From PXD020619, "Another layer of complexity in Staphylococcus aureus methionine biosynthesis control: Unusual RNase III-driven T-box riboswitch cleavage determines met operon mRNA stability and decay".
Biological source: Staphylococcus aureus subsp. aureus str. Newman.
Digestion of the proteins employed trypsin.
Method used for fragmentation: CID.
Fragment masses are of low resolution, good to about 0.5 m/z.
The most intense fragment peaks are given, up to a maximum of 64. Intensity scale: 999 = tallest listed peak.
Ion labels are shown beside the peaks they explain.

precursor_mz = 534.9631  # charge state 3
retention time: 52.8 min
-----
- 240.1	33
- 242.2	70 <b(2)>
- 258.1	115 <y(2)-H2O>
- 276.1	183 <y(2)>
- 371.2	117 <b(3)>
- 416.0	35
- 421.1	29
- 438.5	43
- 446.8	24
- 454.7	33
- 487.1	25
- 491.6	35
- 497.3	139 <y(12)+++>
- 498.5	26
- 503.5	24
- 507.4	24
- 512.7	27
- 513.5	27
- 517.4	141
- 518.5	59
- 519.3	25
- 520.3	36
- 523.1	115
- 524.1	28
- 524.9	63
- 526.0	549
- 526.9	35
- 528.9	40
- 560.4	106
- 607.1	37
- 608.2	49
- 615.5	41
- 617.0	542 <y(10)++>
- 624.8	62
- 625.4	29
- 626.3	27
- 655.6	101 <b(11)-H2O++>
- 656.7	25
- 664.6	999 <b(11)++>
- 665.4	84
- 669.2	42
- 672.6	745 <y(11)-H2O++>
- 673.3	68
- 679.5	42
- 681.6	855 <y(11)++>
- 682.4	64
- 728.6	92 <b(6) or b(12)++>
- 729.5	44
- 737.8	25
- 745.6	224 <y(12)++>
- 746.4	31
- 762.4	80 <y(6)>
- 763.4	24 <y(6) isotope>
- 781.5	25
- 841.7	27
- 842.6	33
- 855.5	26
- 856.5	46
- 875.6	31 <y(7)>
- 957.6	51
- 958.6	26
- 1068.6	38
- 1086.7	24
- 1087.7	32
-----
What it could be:
- IKEPFIINEKDEK - confident, 99%
PTMs: none
Calculated mass: 1601.8665 Da
Precursor error: +0.6 ppm
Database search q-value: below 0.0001
Protein: DUF5067 domain-containing protein (NWMN_0753, A0A0H3K6U8)
Protein's organism: Staphylococcus aureus